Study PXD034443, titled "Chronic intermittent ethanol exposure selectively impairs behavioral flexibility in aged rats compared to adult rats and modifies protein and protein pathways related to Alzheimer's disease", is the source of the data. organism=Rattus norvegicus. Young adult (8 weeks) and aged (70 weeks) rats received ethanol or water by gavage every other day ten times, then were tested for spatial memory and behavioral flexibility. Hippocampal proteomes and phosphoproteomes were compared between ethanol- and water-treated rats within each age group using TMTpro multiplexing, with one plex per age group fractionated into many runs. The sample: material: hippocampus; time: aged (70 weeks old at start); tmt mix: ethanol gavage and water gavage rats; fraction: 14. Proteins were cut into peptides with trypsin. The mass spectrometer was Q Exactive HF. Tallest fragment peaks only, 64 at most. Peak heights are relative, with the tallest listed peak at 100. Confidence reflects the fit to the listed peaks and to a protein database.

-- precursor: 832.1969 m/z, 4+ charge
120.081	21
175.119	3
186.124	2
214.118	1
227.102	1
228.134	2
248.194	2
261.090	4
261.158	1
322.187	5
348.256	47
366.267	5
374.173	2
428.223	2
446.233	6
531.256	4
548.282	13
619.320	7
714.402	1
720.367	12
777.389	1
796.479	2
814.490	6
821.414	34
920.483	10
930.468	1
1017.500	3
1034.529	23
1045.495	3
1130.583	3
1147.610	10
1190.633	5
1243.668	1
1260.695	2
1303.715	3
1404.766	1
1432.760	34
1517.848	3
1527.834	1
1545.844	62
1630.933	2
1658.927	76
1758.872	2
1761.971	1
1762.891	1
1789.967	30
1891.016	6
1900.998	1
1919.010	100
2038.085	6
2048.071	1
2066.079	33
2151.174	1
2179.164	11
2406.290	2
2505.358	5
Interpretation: (tmtpro)-TVEGIRDDIEILMEFLLNVTTAPEFR
Confidence in the match: 99%
Theoretical neutral mass: 3324.7600 Da; Bonds covered: 17 of 25; Protein: Cytochrome b-c1 complex subunit 2, mitochondrial (Uqcrc2, P32551); Taxon: Rattus norvegicus; Measured neutral mass: 3324.758 Da; Termini: one end was not made by the enzyme
Labelled peaks:
| m/z | ion |
|---|---|
| 175.119 | y1 |
| 322.187 | y2 |
| 548.282 | y4 |
| 619.320 | y5 |
| 720.367 | y6 |
| 821.414 | y7 |
| 920.483 | y8 |
| 1034.529 | y9 |
| 1147.610 | y10 |
| 1260.695 | y11 |
| 1190.633 | b8 |
| 1303.715 | b9 |
| 1432.760 | b10 |
| 1545.844 | b11 |
| 1658.927 | b12 |
| 1789.967 | b13 |
| 1919.010 | b14 |
| 2066.079 | b15 |
| 2179.164 | b16 |
| 2406.290 | b18 |
| 2505.358 | b19 |
| 531.256 | y4-NH3 |
| 1017.500 | y9-NH3 |
| 1130.583 | y10-NH3 |
| 1243.668 | y11-NH3 |
| 1527.834 | b11-H2O |
| 1900.998 | b14-H2O |
| 2048.071 | b15-H2O |
| 1404.766 | a10 |
| 1517.848 | a11 |
| 1630.933 | a12 |
| 1761.971 | a13 |
| 1891.016 | a14 |
| 2038.085 | a15 |
| 2151.174 | a16 |
| 186.124 | int NV-CO |
| 214.118 | int NV |
| 227.102 | int PE |
| 228.134 | int LN |
| 261.090 | int ME |
| 261.158 | int FL |
| 374.173 | int LME |
| 120.081 | immonium F |